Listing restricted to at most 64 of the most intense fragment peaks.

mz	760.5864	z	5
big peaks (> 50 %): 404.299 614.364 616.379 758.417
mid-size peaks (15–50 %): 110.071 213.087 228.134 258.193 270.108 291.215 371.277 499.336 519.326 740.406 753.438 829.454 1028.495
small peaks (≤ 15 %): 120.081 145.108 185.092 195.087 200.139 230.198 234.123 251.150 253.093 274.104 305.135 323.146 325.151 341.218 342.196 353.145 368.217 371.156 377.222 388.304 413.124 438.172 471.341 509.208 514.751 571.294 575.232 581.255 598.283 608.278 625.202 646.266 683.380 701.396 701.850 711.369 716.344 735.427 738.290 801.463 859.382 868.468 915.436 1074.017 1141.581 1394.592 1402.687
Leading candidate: [iTRAQ4plex]-LLQDSGAPDGTLNIIHGQHDAVNFIC[Carbamidomethyl]DHPDIK[iTRAQ4plex] (almost certain)
Mods: an iTRAQ 4-plex tag on the N-terminus, carbamidomethylation on C26 and an iTRAQ 4-plex tag on K32; Elemental formula: C160[13C]6H260N46[15N]2O52S; Calculated monoisotopic mass: 3797.9039 Da; Precursor mass error: -2.2 ppm; Matched intensity: 89%; Bonds covered: 17 of 31; Source protein: Methylmalonate-semialdehyde/malonate-semialdehyde dehydrogenase [acylating], mitochondrial (Aldh6a1, Q9EQ20); Residues: 224-255; Taxon: Mus musculus; Measured neutral mass: 3797.896 Da
Peak assignments:
- 110.07: immonium H
- 120.08: immonium F
- 145.11: cleaved tag
- 185.09: PD-CO internal
- 195.09: HG internal
- 200.14: LN-CO internal
- 213.09: PD internal
- 228.13: LN internal
- 230.20: a1
- 251.15: IH internal
- 253.09: HD internal
- 258.19: b1
- 270.11: PDG internal
- 274.10: DGT internal
- 291.22: y1
- 323.15: HGQ internal
- 341.22: LNI internal
- 368.22: y5-H2O 2+
- 371.16: PDGT internal
- 371.28: b2
- 377.22: y5 2+
- 404.30: y2
- 413.12: C[Carbamidomethyl]DH internal
- 438.17: GQHD internal
- 471.34: a3
- 499.34: b3
- 514.75: y7 2+
- 519.33: y3
- 571.29: y8 2+
- 598.28: PDGTLN internal
- 614.36: b4
- 616.38: y4
- 683.38: b5-H2O
- 701.40: b5
- 701.85: y10 2+
- 716.34: y17 3+
- 735.43: y5-H2O
- 740.41: b6-H2O
- 753.44: y5
- 758.42: b6
- 801.46: a7
- 829.45: b7
- 868.47: y6
- 1028.50: y7
- 1074.02: y17 2+
- 1141.58: y8
- 1402.69: y10

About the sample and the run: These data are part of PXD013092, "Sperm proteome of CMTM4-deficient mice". The sample originates from Mus musculus. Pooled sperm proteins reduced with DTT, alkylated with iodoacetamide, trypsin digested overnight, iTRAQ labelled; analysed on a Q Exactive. Experimental condition: material: sperm; itraq mix: Cmtm4 knockout and wild type. Proteolysis: trypsin. Run on Q Exactive.